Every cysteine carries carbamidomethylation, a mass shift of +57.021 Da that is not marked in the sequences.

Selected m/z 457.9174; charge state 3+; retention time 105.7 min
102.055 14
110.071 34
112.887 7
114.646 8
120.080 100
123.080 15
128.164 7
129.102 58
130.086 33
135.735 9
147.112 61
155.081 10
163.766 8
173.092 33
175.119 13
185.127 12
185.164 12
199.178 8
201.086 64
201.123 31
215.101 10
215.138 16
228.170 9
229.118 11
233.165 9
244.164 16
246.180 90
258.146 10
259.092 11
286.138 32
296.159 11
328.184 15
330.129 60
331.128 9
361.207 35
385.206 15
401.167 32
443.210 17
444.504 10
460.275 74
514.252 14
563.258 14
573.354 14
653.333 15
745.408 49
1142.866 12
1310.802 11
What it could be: {"AEEIALGDIVDVK": "99%"}
Mods: none | Formula: C60H102N14O22 | Calculated monoisotopic mass: 1370.7293 Da | Precursor mass error: +0.8 ppm | Bonds covered: 10 of 12 | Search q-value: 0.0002
Interpreted peaks:
102.055	immonium E
129.102	y1-H2O
130.086	y1-NH3
147.112	y1
173.092	a2
185.127	int IA
201.086	b2
201.123	int DI-CO
215.101	int VD
228.170	y2-H2O
229.118	int DI
246.180	y2
259.092	int EE
286.138	int LGD
328.184	int DIV
330.129	b3
361.207	y3
385.206	int GDIV
443.210	b4
460.275	y4
514.252	b5
573.354	y5
745.408	y7

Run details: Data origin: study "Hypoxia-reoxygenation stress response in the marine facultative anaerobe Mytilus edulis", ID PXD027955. The analysed material came from Mytilus edulis. The sample: material: digestive gland mitochondria; extract: phosphoprotein enrichment; treatment: normoxic control. The sample was digested using trypsin. Source instrument: Q Exactive.